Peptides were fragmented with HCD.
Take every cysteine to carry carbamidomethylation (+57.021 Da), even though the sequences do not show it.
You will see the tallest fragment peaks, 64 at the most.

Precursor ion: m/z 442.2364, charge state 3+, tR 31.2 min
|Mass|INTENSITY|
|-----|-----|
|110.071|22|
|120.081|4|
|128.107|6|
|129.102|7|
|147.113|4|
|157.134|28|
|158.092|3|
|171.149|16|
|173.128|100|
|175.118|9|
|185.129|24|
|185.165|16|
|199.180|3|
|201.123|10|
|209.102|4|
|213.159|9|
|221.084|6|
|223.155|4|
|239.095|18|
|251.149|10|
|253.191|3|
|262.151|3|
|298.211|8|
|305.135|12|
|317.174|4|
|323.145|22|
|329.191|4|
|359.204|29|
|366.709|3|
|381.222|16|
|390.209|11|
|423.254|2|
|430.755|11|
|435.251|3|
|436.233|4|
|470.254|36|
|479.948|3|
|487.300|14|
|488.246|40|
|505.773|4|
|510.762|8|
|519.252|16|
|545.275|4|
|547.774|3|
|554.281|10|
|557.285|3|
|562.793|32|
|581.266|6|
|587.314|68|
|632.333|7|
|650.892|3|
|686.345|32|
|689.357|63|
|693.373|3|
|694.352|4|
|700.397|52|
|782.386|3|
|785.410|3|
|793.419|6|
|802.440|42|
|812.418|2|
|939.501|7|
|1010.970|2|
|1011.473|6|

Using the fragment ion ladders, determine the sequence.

With a charge of 3+, the precursor at m/z 442.2364 amounts to 1323.687 Da as a neutral molecule.

y ladder from the C-terminus, baseline water + proton = 19.018:
y1 175.118: +156.100 = R
y2 262.151: +87.033 = S
y3 390.209: +128.058 = Q
y4 519.252: +129.043 = E
y5 632.333: +113.081 = L/I
y6 689.357: +57.024 = G
y7 802.440: +113.083 = L/I
y8 939.501: +137.061 = H
Beyond the last y ion, up to the whole peptide (MH+): 385.19 = an unassigned stretch

b fragments, read from the N-terminus, starting with one proton (1.007):
b2 201.123: +200.116 = a gap, perhaps L/I + S, or T + V
b 693.373: +492.250 = an unassigned stretch

Between the cleavages of b 201.123 and y 939.501, by the precursor mass: 185.08 = a gap, perhaps A + N, or G + Q

Together the steps give [200.116 Da][185.08 Da]HLGLEQSR, with each open stretch written as its mass. L stands for leucine or isoleucine, which have the same mass.

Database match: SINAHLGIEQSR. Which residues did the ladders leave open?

SI weighs 200.116, for the gap of 200.116.
NA weighs 185.080, for the gap of 185.08.
Total: 1323.690 Da calculated, 1323.687 Da from the precursor.

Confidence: 99%
Peak labels:
ion	m/z
a2	173.128
y6	689.357
y7	802.440
y8++	470.254
y10++	562.793
immonium H	110.071
int. NAH	323.145
y4	519.252
y3	390.209
b2	201.123
y10-NH3++	554.281
int. HL	251.149
y1	175.118
y5	632.333
y8	939.501
y9++	505.773
int. AH	209.102
precursor-H2O+++	436.233
int. HL-CO	223.155
y2	262.151
y7-NH3	785.410
y1-NH3	158.092
b7	693.373